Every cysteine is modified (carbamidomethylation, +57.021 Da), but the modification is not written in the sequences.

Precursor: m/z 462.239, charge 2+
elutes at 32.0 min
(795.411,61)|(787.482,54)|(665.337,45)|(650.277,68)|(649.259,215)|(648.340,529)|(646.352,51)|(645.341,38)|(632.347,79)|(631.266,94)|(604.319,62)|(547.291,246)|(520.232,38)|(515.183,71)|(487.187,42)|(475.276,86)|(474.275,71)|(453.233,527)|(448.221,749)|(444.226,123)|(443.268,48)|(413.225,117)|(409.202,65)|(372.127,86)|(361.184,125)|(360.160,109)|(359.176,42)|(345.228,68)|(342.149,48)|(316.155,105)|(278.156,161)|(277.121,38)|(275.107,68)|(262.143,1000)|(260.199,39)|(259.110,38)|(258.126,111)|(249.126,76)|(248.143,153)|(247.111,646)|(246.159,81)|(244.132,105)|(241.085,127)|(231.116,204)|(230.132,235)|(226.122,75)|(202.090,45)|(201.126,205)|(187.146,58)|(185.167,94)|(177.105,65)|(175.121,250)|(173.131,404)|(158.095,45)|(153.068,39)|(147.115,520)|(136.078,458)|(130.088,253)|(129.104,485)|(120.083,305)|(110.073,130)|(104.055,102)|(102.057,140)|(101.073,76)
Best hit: QFTVSGER (prob. 99%)
Modified residues: none
Molecular formula: C39H62N12O14
Theoretical neutral mass: 922.4508 Da
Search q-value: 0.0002
Protein's organism: Carnobacterium maltaromaticum
Precursor neutral mass: 922.463 Da
Fragment ions: 175.121 is y1; 361.184 is y3; 448.221 is y4; 547.291 is y5; 648.340 is y6; 795.411 is y7; 158.095 is y1-NH3; 258.126 is b2-H2O; 259.110 is b2-NH3; 359.176 is b3-H2O; 360.160 is b3-NH3; 101.073 is a1; 248.143 is a2; 453.233 is p-H2O++; 226.122 is int(VSG-H2O); 244.132 is int(VSG); 102.057 is imm E; 120.083 is imm F

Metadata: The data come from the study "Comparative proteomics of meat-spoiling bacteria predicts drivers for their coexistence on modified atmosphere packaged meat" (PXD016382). Sample conditions: material: bacterial cells; medium: meat simulation medium; time: exponential growth phase. The proteins underwent trypsin digestion. These are HCD spectra acquired on Q Exactive HF-X.